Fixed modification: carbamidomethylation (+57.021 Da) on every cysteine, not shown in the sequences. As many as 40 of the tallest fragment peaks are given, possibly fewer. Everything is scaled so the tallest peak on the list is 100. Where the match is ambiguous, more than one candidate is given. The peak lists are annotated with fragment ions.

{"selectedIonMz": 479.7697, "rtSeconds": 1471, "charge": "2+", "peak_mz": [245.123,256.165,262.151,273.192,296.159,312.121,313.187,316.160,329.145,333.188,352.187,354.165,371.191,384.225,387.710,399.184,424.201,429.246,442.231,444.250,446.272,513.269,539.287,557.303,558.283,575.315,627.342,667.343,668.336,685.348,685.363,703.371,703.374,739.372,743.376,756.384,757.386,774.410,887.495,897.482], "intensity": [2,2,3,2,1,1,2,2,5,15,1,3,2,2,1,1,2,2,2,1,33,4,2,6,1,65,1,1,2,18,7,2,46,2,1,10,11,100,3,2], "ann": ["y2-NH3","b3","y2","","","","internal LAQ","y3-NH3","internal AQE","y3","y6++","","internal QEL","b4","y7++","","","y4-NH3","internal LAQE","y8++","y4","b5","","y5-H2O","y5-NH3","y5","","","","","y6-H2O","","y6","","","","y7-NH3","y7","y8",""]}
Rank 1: ALAQELASR
Match confidence: 99%
Could also be: none
PTMs: none; Calculated mass: 957.5243 Da; Precursor error: +0.5 ppm; Explained intensity: 86%; Source protein: 3-oxoacyl-[acyl-carrier-protein] reductase (CCNA_01747, A0A0H3C8Q3); Organism: Caulobacter vibrioides

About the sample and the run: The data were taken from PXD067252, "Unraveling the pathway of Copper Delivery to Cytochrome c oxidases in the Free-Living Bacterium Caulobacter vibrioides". The biological material was derived from Caulobacter vibrioides NA1000. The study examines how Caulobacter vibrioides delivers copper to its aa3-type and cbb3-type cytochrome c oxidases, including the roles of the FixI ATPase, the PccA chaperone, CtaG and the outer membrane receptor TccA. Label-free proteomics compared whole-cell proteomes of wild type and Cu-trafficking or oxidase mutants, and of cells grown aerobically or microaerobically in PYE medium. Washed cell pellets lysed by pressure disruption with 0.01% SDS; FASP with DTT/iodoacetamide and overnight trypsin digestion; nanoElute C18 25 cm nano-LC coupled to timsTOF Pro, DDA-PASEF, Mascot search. Sample details: strain: NA1000; material: whole cells. For digestion, trypsin was used. Spectra were acquired on timsTOF Pro.